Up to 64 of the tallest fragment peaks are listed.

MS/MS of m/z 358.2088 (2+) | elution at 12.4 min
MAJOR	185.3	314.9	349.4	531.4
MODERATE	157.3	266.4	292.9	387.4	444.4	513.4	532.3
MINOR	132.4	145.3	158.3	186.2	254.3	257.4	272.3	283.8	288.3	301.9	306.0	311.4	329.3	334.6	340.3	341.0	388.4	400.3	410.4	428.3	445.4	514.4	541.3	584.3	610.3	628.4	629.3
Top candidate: SPSGVRL, 0.99
Modifications: none | Error: +0.9 ppm | Explained intensity: 86% | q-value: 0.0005 | Protein: CD5 antigen-like (CD5L, O43866) | Location: 20-26 | Taxon: Homo sapiens
Peak assignments: a2 157.3; b2 185.3; b3-H2O 254.3; y5-H2O++ 257.4; y5++ 266.4; b3 272.3; y2 288.3; b6++ 292.9; y6++ 314.9; prec-H2O++ 349.4; y3 387.4; y3 iso1 388.4; a5 400.3; b5 428.3; y4 444.4; y4 iso1 445.4; y5 531.4; y5 iso1 532.3; b6 584.3; y6 628.4; y6 iso1 629.3

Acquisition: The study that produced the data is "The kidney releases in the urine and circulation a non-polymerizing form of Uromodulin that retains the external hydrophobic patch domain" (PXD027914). The sample analysed here came from Homo sapiens. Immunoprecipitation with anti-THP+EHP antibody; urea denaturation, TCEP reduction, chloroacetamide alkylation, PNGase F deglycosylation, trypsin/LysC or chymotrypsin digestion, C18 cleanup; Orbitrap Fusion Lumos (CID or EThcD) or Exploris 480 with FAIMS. Sample details: method: Orbitrap Fusion Lumos, chymotrypsin digest, CID. Protease used: chymotrypsin. Spectra were acquired by CID fragmentation. Fragment m/z values are accurate only to about 0.5.